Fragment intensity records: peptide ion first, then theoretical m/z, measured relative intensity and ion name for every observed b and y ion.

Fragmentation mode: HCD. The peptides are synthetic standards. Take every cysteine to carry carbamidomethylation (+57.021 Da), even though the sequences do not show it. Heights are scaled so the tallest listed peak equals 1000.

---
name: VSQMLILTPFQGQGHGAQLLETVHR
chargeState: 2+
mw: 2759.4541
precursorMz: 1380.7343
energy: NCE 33
ions:
  175.119: 266  # y1
  312.178: 195  # y2
  315.166: 377  # b3
  446.207: 185  # b4
  512.294: 293  # y4
  559.291: 503  # b5
  641.337: 174  # y5
  672.375: 241  # b6
  754.421: 144  # y6
  937.985: 315  # y17++
  988.508: 264  # y18++
  1045.051: 135  # y19++
  1123.622: 381  # y10
  1260.681: 188  # y11
  1317.702: 283  # y12
  1502.782: 396  # y14
  1874.962: 1000  # y17
  1976.010: 223  # y18

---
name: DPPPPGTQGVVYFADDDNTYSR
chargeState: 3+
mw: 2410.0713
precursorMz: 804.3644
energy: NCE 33
ions:
  175.119: 248  # y1
  213.087: 184  # b2
  262.151: 138  # y2
  310.140: 143  # b3
  407.193: 57  # b4
  425.214: 135  # y3
  526.262: 72  # y4
  640.305: 354  # y5
  755.332: 331  # y6
  847.394: 400  # b9
  870.359: 481  # y7
  946.463: 482  # b10
  985.386: 964  # y8
  1002.950: 46  # y18++
  1045.531: 510  # b11
  1051.477: 62  # y19++
  1056.423: 1000  # y9
  1203.491: 744  # y10
  1208.595: 163  # b12
  1366.555: 439  # y11
  1465.623: 141  # y12

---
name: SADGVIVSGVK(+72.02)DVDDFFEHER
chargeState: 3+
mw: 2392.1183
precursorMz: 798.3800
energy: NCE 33
ions:
  159.076: 508  # b2
  175.119: 277  # y1
  274.103: 221  # b3
  304.162: 174  # y2
  331.125: 410  # b4
  430.193: 411  # b5
  441.220: 441  # y3
  543.277: 124  # b6
  570.263: 267  # y4
  717.331: 237  # y5
  754.836: 352  # y11++
  804.370: 101  # y12++
  832.881: 226  # y13++
  864.400: 483  # y6
  876.397: 442  # y14++
  925.931: 209  # y15++
  979.427: 542  # y7
  982.473: 156  # y16++
  1094.454: 811  # y8
  1193.522: 499  # y9
  1308.549: 1000  # y10
  1508.665: 652  # y11
  1607.734: 68  # y12
  1664.755: 109  # y13
  1751.787: 212  # y14

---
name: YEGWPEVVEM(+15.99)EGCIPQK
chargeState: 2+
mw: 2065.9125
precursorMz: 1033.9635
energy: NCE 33
ions:
  147.113: 87  # y1
  275.171: 82  # y2
  293.113: 635  # b2
  350.135: 751  # b3
  372.224: 1000  # y3
  485.308: 107  # y4
  536.214: 49  # b4

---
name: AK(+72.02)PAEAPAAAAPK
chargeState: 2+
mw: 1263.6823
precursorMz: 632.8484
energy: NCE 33
ions:
  147.113: 40  # y1
  244.166: 173  # y2
  272.160: 365  # b2
  313.187: 13  # y7++
  315.203: 43  # y3
  348.706: 5  # y8++
  369.213: 13  # b3
  386.240: 34  # y4
  440.250: 8  # b4
  457.277: 48  # y5
  497.272: 263  # y11++
  528.314: 8  # y6
  569.293: 10  # b5
  597.330: 21  # y12++
  625.367: 354  # y7
  696.404: 171  # y8
  825.446: 198  # y9
  896.484: 179  # y10
  993.536: 1000  # y11

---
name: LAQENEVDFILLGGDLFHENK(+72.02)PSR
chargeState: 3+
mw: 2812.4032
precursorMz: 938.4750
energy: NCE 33
ions:
  175.119: 82  # y1
  185.128: 168  # b2
  262.151: 14  # y2
  313.187: 166  # b3
  359.204: 337  # y3
  442.230: 65  # b4
  470.236: 99  # y7++
  543.770: 52  # y8++
  556.273: 31  # b5
  559.320: 86  # y4
  600.312: 77  # y9++
  657.826: 25  # y10++
  673.363: 225  # y5
  685.315: 75  # b6
  686.336: 91  # y11++
  714.847: 351  # y12++
  771.389: 301  # y13++
  784.384: 32  # b7
  802.405: 268  # y6
  827.931: 399  # y14++
  884.473: 157  # y15++
  899.411: 28  # b8
  939.464: 410  # y7
  958.007: 159  # y16++
  1006.510: 16  # b18++
  1015.521: 233  # y17++
  1046.479: 42  # b9
  1065.055: 152  # y18++
  1086.533: 267  # y8
  1129.576: 65  # y19++
  1159.563: 18  # b10
  1186.598: 83  # y20++
  1199.617: 208  # y9
  1251.119: 72  # y21++
  1314.644: 76  # y10
  1315.148: 12  # y22++
  1371.665: 201  # y11
  1428.687: 1000  # y12
  1541.771: 432  # y13
  1654.855: 345  # y14
  1767.939: 55  # y15
  1915.007: 16  # y16

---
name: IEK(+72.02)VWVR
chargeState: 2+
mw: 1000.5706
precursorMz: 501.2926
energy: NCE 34
ions:
  175.119: 360  # y1
  243.134: 170  # b2
  274.187: 146  # y2
  280.171: 9  # y4++
  380.229: 28  # y5++
  443.250: 216  # b3
  444.751: 11  # y6++
  460.267: 534  # y3
  542.318: 16  # b4
  559.335: 647  # y4
  759.451: 1000  # y5
  888.494: 885  # y6